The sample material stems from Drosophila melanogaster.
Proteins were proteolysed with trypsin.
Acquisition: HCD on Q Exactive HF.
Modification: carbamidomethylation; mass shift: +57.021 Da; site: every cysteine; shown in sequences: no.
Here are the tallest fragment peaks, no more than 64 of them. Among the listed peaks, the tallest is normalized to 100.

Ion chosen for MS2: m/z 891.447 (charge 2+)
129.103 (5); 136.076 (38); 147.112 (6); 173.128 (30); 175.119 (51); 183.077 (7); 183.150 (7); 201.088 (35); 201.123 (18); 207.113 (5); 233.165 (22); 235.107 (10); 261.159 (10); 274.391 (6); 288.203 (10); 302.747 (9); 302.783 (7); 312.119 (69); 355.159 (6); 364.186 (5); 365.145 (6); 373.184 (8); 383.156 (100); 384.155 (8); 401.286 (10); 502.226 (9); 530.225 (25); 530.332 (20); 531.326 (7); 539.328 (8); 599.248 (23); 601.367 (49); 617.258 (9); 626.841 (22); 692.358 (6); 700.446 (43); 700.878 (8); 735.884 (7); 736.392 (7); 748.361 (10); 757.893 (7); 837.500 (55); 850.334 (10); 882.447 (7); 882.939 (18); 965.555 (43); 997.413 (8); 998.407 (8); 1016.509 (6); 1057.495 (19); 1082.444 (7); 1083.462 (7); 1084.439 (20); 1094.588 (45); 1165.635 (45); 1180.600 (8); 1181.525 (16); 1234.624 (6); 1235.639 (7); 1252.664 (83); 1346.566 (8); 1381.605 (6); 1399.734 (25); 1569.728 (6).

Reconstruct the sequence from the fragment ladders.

The precursor ion at m/z 891.447 carries charge 2+, so its neutral mass is 1780.879 Da.

Beginning at water plus a proton (19.018), read the y ions from the C-terminus:
y1 175.119: +156.101 = R
y2 288.203: +113.084 = L/I
y3 401.286: +113.083 = L/I
y4 530.332: +129.046 = E
y5 601.367: +71.035 = A
y7 837.500: +236.133 = a gap consistent with H + V
y8 965.555: +128.055 = Q
y9 1094.588: +129.033 = E
y10 1165.635: +71.047 = A
y11 1252.664: +87.029 = S
y12 1399.734: +147.070 = F
What remains between the final y ion and the whole peptide (MH+)? 382.15 = unidentified residues

The b ladder begins at 1.007 (a proton) and is read from the N-terminus:
b ion 183.077: +182.070 = unidentified residues
b ion 312.119: +129.042 = E
b ion 383.156: +71.037 = A
b ion 530.225: +147.069 = F
b ion 617.258: +87.033 = S
b ion 1181.525: +564.267 = unidentified residues
b ion 1381.605: +200.080 = a gap consistent with A + E
MH+ minus water minus the last b ion: 382.27 = unidentified residues

Sequence with mass gaps: [gap 182.070]EAFSAEQ[gap 236.133]AELLR. Any L could be I.

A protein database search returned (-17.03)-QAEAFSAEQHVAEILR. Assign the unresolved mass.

The gap of 182.070 is (-17.03)-QA, calculated 182.069.
The gap of 236.133 is HV, calculated 236.127.
Peptide mass: 1780.874 Da (calculated).

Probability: 99%
Fragment assignments: 175.119: y1 +R, 288.203: y2 +L, 401.286: y3 +I, 530.332: y4 +E, 601.367: y5 +A, 837.500: y7 +HV, 965.555: y8 +Q, 1094.588: y9 +E, 1165.635: y10 +A, 1252.664: y11 +S, 626.841: y11^2, 1399.734: y12 +F, 735.884: y13^2 +A, 183.077: b2 +(-17.03)-QA, 312.119: b3 +E, 383.156: b4 +A, 530.225: b5 +F, 617.258: b6 +S, 1181.525: b11, 1381.605: b13 +AE, 1235.639: y11-NH3, 365.145: b4-H2O, 599.248: b6-H2O, 355.159: a4, 882.447: precursor-H2O^2, 882.939: precursor-NH3^2, 201.088: AE internal, 207.113: FS-CO internal, 235.107: FS internal, 736.392: y13^2 isotope